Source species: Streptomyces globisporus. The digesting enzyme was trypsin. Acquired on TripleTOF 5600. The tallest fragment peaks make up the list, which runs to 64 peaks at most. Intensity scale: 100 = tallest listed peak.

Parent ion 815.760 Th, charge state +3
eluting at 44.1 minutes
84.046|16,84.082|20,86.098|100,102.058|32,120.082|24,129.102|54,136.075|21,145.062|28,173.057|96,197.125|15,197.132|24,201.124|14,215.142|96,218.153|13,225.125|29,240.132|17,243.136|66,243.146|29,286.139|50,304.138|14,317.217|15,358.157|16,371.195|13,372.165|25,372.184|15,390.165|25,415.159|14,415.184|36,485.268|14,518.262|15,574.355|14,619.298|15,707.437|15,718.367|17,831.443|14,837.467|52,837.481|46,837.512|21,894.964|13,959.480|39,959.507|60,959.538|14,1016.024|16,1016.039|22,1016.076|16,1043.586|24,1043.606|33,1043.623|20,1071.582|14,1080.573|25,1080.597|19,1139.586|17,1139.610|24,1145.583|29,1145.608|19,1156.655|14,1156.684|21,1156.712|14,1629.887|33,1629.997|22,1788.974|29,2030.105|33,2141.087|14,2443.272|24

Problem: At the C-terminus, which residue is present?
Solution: It is lysine (K).

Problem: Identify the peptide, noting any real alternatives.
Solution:
#1 [+43.0058]-EIELEDPYEKIGAELVKEVAK, probability 90%

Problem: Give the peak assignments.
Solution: y2 (218.153); y3 (317.217); y5 (574.355); y10 (1043.606); y11 (1156.684); y15(2+) (837.481); y16 (1788.974); y17(2+) (959.507); y18(2+) (1016.039); y19(2+) (1080.573); b1 (173.057); b2 (286.139); b3 (415.184); y1-18 (129.102); y2-17 (201.124); y19-18(2+) (1071.582); a1 (145.062); internal LED (358.157); internal PYE (390.165); internal PYEK (518.262); immonium K-17 (84.082); immonium L/I (86.098); immonium Y (136.075)